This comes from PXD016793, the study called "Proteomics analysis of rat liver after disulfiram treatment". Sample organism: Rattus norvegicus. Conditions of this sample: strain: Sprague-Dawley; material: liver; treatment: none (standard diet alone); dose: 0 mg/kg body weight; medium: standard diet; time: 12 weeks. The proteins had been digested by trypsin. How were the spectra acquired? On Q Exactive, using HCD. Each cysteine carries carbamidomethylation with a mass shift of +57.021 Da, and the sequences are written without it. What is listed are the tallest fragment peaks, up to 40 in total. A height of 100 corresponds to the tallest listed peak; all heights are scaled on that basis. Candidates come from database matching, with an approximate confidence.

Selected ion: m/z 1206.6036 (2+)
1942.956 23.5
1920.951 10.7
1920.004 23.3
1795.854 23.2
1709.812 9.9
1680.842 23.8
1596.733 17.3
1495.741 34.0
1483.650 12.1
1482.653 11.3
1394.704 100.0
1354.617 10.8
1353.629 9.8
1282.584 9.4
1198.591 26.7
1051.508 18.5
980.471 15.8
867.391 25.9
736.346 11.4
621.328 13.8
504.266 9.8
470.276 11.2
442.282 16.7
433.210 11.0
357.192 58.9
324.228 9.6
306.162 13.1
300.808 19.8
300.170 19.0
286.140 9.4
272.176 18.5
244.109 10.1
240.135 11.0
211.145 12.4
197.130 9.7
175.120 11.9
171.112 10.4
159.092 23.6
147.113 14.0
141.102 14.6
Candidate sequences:
#1 IWGLFDGQTPVFAIMDTEMIK, probability 0.99
PTMs: none
Molecular formula: C112H170N24O31S2
Theoretical neutral mass: 2411.1905 Da
Intensity explained: 70%
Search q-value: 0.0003
Peaks accounted for:
147.11: y1
159.09: W immonium
171.11: internal-GL
197.13: internal-PV
244.11: internal-WG
272.18: a2
300.17: b2
357.19: b3
433.21: internal-GLFD
442.28: a4
470.28: b4
621.33: y5
736.35: y6
867.39: y7
980.47: y8
1051.51: y9
1198.59: y10
1394.70: y12
1495.74: y13
1680.84: y15
1795.85: y16
1942.96: y17